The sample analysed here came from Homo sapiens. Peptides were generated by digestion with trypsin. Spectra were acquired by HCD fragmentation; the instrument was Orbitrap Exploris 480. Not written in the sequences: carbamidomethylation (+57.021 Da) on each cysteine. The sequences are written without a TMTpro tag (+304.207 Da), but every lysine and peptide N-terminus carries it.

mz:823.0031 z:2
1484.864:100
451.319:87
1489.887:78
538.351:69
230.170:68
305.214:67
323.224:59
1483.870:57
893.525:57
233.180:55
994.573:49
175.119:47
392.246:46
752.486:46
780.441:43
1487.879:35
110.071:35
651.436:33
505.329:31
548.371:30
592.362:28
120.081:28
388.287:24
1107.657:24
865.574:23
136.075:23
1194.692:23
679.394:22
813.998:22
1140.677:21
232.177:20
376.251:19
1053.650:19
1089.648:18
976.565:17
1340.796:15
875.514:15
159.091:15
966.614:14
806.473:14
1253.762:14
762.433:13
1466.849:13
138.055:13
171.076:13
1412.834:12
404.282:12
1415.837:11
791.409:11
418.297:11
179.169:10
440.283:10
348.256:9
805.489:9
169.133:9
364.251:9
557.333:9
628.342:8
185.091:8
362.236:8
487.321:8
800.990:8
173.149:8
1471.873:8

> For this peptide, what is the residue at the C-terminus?
K (lysine).

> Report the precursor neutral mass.
Result 1643.992 Da; calc: (m/z − 1.00728) × 2.

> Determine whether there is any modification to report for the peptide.
No, nothing to report.

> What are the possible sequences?
SLSSTLTLSK (prob. 0.99)

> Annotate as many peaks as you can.
451.32 [y1], 538.35 [y2], 305.21 [tag ion], 893.53 [b6], 994.57 [b7], 392.25 [b1], 752.49 [y4], 780.44 [b5], 651.44 [y3], 505.33 [b2], 592.36 [b3], 1107.66 [b8], 865.57 [y5], 1194.69 [b9], 679.39 [b4], 814.00 [precursor-H2O(2+)], 1140.68 [y8], 1053.65 [y7], 1089.65 [b8-H2O], 976.57 [b7-H2O], 875.51 [b6-H2O], 966.61 [y6], 1253.76 [y9], 762.43 [b5-H2O], 364.25 [a1], 487.32 [b2-H2O]

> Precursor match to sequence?
Against the calculated m/z of 823.0050, the error is -2.3 ppm.